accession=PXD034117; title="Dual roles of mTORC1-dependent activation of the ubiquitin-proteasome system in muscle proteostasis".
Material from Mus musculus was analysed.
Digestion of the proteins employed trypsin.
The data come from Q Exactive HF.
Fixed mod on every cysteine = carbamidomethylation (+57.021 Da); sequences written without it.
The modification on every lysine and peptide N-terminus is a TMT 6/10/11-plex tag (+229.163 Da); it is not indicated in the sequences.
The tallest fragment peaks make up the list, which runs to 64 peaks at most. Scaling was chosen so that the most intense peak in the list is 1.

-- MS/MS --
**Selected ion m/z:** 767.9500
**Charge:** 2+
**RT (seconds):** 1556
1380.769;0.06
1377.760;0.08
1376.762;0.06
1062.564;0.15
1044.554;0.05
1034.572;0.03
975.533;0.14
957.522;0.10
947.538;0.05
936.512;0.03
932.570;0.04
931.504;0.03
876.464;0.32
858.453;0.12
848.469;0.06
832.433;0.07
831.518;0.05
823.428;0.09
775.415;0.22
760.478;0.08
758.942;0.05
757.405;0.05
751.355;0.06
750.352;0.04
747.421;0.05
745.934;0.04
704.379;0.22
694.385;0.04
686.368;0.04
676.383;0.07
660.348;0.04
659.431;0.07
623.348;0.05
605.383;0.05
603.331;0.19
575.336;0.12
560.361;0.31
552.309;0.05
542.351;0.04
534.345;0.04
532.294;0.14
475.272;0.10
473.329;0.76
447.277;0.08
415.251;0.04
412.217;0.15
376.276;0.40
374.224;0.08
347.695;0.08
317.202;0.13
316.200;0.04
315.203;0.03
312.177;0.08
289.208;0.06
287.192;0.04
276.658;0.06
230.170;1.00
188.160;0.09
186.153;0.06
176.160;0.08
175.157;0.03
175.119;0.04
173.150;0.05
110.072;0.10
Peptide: SGTGATATVSPK
Confidence: 99%
Modifications: only the fixed ones
Explained intensity: 75%
Backbone bonds with an ion: 11 of 11
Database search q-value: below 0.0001
Protein match: Actin-histidine N-methyltransferase (Setd3, Q91WC0)
Protein positions: 12-23
Measured neutral mass: 1533.885 Da
Marked peaks:
230.170 → whole tag
289.208 → a(1)
317.202 → b(1)
374.224 → b(2)
376.276 → y(1)
447.277 → a(3)
473.329 → y(2)
475.272 → b(3)
532.294 → b(4)
542.351 → y(3)-H2O
560.361 → y(3)
575.336 → a(5)
603.331 → b(5)
659.431 → y(4)
676.383 → a(6)
686.368 → b(6)-H2O
704.379 → b(6)
747.421 → a(7)
757.405 → b(7)-H2O
758.942 → precursor-H2O^2
760.478 → y(5)
775.415 → b(7)
831.518 → y(6)
848.469 → a(8)
858.453 → b(8)-H2O
876.464 → b(8)
932.570 → y(7)
947.538 → a(9)
957.522 → b(9)-H2O
975.533 → b(9)
1034.572 → a(10)
1044.554 → b(10)-H2O
1062.564 → b(10)